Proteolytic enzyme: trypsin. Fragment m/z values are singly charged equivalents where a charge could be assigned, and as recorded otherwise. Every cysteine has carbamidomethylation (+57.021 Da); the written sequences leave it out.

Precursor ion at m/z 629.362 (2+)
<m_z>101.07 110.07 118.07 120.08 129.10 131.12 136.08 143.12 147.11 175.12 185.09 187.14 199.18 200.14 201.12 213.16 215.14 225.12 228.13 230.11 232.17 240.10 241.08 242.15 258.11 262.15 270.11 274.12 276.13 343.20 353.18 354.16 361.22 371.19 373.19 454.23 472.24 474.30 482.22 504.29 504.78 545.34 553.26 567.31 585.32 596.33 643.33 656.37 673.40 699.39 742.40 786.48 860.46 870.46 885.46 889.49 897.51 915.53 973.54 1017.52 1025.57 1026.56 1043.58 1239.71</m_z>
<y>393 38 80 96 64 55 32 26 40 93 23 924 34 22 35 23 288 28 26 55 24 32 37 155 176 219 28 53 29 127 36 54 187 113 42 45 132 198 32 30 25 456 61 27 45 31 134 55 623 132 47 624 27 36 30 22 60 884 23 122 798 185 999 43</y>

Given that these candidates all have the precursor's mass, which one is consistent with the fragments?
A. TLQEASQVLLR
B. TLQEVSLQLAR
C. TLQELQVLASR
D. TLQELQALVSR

Choose D, TLQELQALVSR.

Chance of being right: 99%
Identified fragments:
1043.58 → y9
187.14 → a2
915.53 → y8
1025.57 → y9-H2O
786.48 → y7
673.40 → y6
545.34 → y5
101.07 → Q immonium
215.14 → b2
262.15 → y2
474.30 → y4
361.22 → y3
1026.56 → y9-NH3
258.11 → internal QE
242.15 → internal LQ
472.24 → b4
343.20 → b3
371.19 → internal LQE
175.12 → y1
897.51 → b8
230.11 → internal QE-CO
656.37 → y6-NH3
454.23 → b4-H2O
585.32 → b5
353.18 → internal LQE-H2O
240.10 → internal QE-H2O
567.31 → b5-H2O
213.16 → internal LV